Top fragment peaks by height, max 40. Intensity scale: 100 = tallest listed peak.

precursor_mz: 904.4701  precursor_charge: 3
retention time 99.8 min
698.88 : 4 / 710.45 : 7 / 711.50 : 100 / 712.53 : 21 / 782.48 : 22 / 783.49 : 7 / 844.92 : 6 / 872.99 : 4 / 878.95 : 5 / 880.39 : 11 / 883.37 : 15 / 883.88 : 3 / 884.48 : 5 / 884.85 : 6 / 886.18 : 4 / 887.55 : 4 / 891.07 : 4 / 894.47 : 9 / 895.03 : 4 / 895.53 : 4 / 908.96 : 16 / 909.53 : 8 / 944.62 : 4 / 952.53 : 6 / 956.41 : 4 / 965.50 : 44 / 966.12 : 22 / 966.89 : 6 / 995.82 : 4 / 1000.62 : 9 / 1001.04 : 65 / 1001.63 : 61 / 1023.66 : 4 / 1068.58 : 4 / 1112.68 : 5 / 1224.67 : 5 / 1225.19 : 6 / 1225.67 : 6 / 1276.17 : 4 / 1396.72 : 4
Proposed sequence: (+304.21)-ADAM(+15.99)TLDGGLMYEAGLAPYK(+304.21) (fair) or (+304.21)-ADAMTLDGGLM(+15.99)YEAGLAPYK(+304.21) (speculative)
Ion assignments (first sequence):
* 711.50 = y3
* 1001.04 = b17++
* 965.50 = b16++
* 782.48 = y4
* 712.53 = y3 isotope
* 908.96 = b15++
* 880.39 = b14++
* 783.49 = y4 isotope
* 952.53 = y6
* 844.92 = b13++
* 1023.66 = y7
* 895.03 = y14++
* 698.88 = b11++
* 1396.72 = b11

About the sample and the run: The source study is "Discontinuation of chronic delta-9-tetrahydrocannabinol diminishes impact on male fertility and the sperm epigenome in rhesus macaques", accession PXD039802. Sample organism: Macaca mulatta. Conditions of this sample: run type: fraction series; material: seminal fluid; mixed conditions: pre-THC, moderate THC, heavy THC and post-discontinuation samples plus pooled reference. Proteolytic enzyme: trypsin. The spectra were recorded on Orbitrap Fusion. Fragment masses are of low resolution, good to about 0.5 m/z.